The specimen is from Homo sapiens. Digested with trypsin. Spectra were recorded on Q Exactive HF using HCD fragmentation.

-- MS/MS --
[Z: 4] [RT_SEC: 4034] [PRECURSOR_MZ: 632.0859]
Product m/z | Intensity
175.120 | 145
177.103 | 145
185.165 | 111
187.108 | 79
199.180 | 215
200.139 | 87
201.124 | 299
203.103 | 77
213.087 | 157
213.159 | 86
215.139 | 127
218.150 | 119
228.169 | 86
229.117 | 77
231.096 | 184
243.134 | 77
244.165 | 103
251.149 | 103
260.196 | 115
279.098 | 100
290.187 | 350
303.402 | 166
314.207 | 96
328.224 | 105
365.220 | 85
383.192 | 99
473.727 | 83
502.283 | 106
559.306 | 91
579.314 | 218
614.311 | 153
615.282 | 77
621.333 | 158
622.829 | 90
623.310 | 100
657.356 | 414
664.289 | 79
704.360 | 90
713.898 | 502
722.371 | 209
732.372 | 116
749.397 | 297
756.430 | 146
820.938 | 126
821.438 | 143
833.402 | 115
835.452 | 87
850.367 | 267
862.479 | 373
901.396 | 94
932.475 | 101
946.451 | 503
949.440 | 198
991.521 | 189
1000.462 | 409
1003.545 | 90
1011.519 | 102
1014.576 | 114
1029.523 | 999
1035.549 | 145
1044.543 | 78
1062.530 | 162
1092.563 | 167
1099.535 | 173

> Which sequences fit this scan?
VKETTYYDVLGVKPNATQEELK
Estimated confidence: 99%
Alternatives: none

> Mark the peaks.
260.196	y2+
932.475	y8+
1029.523	y9+
579.314	y10++
657.356	y12++
713.898	y13++
820.938	y15++
228.169	b2+
559.306	b5+
722.371	b6+
1000.462	b8+
1099.535	b9+
1011.519	y9-H2O+
704.360	b6-H2O+
821.438	y15++ isotope

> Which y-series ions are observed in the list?
y2, y8, y9, y10, y12, y13 and y15.

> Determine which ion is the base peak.
m/z 1029.523 represents y9+, namely the last 9 residues (PNATQEELK), charge 1+.